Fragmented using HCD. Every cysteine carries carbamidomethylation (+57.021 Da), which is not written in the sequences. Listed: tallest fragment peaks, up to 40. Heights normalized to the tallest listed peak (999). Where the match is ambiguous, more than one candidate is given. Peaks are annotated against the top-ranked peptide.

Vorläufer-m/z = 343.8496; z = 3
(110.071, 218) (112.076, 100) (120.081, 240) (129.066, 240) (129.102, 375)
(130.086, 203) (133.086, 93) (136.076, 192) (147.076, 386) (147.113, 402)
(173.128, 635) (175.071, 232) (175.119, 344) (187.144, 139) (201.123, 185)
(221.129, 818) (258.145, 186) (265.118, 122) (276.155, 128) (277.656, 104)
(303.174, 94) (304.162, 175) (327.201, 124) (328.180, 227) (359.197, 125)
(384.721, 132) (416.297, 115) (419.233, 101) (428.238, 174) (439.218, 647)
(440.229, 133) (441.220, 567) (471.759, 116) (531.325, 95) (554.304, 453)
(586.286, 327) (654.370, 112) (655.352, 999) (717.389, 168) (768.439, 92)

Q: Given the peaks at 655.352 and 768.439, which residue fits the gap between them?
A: Observed difference: 113.087. Matching residue: leucine or isoleucine (L/I). Residue mass: 113.084.

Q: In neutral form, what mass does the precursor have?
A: In daltons, 1028.527, from (m/z − 1.00728) × 3.

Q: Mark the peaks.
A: 175.119 -> y1; 304.162 -> y2; 441.220 -> y3; 554.304 -> y4; 277.656 -> y4^2; 655.352 -> y5; 328.180 -> y5^2; 768.439 -> y6; 384.721 -> y6^2; 428.238 -> y7^2; 175.071 -> b2; 419.233 -> y7-H2O^2; 147.076 -> a2; 173.128 -> SL-CO internal; 201.123 -> SL internal; 110.071 -> imm(H)

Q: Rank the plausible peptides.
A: SSSLTLHQ[Deamidated]R, probability 0.99

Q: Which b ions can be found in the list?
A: b2.

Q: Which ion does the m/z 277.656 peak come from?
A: The peak at m/z 277.656 comes from y4^2, that is, the last 4 residues (LHQR), charge 2+.

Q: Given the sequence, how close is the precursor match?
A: Theoretical m/z = 343.8490, thus error = +1.8 ppm.

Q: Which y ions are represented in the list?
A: y1, y2, y3, y4, y5, y6 and y7.